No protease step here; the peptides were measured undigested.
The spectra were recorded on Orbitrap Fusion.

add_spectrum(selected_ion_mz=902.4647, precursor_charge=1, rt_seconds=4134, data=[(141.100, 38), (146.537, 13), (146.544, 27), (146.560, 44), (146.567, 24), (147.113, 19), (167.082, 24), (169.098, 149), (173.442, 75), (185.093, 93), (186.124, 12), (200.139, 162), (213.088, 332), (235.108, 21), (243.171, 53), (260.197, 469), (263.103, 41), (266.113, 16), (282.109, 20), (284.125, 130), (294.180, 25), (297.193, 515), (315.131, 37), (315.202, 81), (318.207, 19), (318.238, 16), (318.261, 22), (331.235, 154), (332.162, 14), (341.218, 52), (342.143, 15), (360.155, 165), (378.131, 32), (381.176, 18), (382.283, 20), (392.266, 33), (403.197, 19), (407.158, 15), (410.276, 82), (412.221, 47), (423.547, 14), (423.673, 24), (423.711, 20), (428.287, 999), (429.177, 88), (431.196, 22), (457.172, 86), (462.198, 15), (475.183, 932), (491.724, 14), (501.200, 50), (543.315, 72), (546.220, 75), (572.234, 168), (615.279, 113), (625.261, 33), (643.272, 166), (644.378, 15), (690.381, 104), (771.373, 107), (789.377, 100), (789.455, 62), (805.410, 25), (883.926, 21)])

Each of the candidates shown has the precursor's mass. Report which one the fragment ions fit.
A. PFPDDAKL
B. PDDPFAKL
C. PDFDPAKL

C. Per candidate, the matched b and y ions number 6 for A, 8 for B and 12 for C.

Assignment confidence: almost certain
Explained peaks: y4 = 428.29; b4 = 475.18; internal-PAK = 297.19; y2 = 260.20; b2 = 213.09; b5 = 572.23; b6 = 643.27; b3 = 360.16; internal-AK = 200.14; y3 = 331.24; internal-PA = 169.10; internal-DPA = 284.13; a6 = 615.28; b7 = 771.37; y6 = 690.38; a2 = 185.09; b4-H2O = 457.17; y4-H2O = 410.28; y5 = 543.32; internal-DPAK = 412.22; internal-DF = 263.10; b6-H2O = 625.26; internal-DFD = 378.13; y7 = 805.41; internal-FDPA = 431.20; internal-DF-CO = 235.11; a3 = 332.16